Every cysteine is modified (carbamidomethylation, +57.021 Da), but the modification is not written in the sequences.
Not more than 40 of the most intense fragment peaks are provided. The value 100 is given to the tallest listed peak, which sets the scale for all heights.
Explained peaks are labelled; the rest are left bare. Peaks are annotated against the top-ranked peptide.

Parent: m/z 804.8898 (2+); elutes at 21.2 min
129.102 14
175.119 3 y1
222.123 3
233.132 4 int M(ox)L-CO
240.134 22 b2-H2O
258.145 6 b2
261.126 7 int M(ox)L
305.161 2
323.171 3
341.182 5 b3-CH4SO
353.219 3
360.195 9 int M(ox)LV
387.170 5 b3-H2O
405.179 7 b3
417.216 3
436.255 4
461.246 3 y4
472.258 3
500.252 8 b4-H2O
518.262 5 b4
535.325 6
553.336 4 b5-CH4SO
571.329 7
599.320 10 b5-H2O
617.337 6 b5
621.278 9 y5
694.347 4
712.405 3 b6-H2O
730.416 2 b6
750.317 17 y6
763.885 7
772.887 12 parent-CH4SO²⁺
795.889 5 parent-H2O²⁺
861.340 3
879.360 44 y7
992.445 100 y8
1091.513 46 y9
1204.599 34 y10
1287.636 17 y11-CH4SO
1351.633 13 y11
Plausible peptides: {"EKM(ox)LVIEECANTR": "99%"}
Molecular formula: C65H113N19O24S2 | Monoisotopic mass: 1607.7647 Da | Mass error: +0.2 ppm | Share of listed intensity explained: 87% | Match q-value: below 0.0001 | Source protein: T-complex protein 1 subunit epsilon (SMACR_06155, A0A8S8ZFU0) | Stretches of unproven order: E1-K2, A10-T12

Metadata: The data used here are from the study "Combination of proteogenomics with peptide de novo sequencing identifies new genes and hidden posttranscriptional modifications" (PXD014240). Source species: Sordaria macrospora. Experimental condition: strain: R19027 (wild type); genotype: wild type; genome: PRJNA391581; material: mycelium; time: 7 days; medium: BMM liquid medium; method: trypsin digestion, pH 8. The protease used was trypsin.